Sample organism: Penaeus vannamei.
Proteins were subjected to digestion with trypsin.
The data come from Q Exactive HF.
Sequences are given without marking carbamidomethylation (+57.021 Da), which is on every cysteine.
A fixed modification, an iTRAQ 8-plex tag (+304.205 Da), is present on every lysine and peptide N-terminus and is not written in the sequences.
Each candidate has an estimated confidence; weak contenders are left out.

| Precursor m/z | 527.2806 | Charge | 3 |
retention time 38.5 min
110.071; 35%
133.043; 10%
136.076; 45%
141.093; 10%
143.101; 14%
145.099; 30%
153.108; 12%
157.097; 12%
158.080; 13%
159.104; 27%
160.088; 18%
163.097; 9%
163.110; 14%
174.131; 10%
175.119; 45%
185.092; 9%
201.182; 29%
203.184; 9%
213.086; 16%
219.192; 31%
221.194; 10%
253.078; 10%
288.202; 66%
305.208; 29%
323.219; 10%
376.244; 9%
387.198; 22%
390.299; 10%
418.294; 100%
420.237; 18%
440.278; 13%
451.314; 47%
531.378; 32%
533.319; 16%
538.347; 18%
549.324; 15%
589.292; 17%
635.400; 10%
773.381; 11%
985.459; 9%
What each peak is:
  175.119 y1 +R
  288.202 y2 +I
  589.292 y5 +ADD
  418.294 b1 +L
  531.378 b2 +I
  773.381 y7-CH4SO
  985.459 y9-CH4SO
  390.299 a1
Sequences that fit:
- LIPDTM[+15.9949]ADDIR (confidence 99%)
Modified residues: oxidation on M6
Formula: C60[13C]7H114N17[15N]O23S
Calculated monoisotopic mass: 1578.8230 Da
Intensity explained: 33%
Backbone bonds with an ion: 5 of 10
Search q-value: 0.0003
Protein match: Small ribosomal subunit protein eS1 (C7M84_002597, A0A3R7MJX1)
Residues: 191-201
Organism: Penaeus vannamei
Observed mass: 1578.820 Da